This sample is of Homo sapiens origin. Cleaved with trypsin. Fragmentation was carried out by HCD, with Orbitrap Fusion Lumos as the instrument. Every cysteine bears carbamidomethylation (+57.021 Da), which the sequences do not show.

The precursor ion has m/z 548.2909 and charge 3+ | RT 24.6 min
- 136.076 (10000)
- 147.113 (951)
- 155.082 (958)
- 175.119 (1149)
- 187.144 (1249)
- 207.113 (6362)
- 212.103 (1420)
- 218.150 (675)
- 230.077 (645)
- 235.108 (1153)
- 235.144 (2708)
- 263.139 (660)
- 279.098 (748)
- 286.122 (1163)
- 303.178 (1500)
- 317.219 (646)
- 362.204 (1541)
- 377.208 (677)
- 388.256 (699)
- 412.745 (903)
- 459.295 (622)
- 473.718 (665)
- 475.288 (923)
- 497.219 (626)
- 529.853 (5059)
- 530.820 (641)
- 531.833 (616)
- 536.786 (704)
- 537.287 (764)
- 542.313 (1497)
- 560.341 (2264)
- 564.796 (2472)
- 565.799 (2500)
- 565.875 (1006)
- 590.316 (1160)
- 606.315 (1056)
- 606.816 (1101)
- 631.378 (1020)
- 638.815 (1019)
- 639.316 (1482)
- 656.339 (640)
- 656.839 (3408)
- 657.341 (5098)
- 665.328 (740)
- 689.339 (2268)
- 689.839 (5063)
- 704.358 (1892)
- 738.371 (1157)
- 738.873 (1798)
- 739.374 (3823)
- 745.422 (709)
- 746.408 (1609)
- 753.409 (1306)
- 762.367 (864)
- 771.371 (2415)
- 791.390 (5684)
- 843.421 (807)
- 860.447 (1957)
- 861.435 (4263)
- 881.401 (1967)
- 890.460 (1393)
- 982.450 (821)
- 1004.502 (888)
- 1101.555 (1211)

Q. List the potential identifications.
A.
1) KKPGMPNVSNDLSQK 0.99

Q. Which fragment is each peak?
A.
m/z 147.113: y1
m/z 362.204: y3
m/z 475.288: y4
m/z 590.316: y5
m/z 704.358: y6
m/z 791.390: y7
m/z 890.460: y8
m/z 1004.502: y9
m/z 1101.555: y10
m/z 542.313: b5
m/z 753.409: b7
m/z 377.208: b7²⁺

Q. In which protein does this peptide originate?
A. Histone acetyltransferase p300 (EP300, Q09472), residues 1569 to 1583.

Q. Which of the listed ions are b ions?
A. b5 and b7.

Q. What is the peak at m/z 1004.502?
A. m/z 1004.502: y9, the last 9 residues (NVSNDLSQK), charge 1+.